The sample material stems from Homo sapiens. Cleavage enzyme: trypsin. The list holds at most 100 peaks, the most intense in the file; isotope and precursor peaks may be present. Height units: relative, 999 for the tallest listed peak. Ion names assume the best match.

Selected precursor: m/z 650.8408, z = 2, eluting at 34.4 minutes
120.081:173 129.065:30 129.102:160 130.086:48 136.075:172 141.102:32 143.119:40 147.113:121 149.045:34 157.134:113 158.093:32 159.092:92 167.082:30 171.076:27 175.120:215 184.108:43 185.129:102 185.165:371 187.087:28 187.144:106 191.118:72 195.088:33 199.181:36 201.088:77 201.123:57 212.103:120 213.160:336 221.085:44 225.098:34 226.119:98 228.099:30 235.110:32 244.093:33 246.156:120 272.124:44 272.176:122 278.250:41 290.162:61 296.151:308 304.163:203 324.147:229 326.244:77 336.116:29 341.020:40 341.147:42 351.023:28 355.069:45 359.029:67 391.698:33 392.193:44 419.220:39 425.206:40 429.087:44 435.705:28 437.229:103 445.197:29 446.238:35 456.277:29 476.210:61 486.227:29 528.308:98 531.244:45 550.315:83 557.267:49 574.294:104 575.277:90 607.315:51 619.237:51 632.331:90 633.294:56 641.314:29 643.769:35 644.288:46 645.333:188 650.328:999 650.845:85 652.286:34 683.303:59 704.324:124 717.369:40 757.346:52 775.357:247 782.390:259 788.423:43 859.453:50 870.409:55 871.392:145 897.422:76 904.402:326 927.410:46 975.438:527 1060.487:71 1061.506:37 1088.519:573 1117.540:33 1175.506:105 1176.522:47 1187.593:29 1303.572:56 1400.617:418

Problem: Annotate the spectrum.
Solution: 1088.519 y10, 975.438 y9, 185.165 a2, 213.160 b2, 904.402 y8, 775.357 y7, 175.120 y1, 304.163 y2, 704.324 y6, 575.277 y5, 650.845 precursor(2+), 326.244 b3, 476.210 y4, 757.346 y7-H2O, 557.267 y5-H2O, 272.124 internal AEA, 158.093 y1-NH3, 1187.593 y11

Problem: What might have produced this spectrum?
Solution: {"LVLAEAQ(deam)VGDER": "99%"}

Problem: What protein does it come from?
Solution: Basal cell adhesion molecule (BCAM, P50895), residues 110 to 121.

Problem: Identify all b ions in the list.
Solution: b2 and b3.

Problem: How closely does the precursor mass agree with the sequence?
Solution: Expected m/z 650.8408; deviation 0.0 ppm.

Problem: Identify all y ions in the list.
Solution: y1, y2, y4, y5, y6, y7, y8, y9, y10 and y11.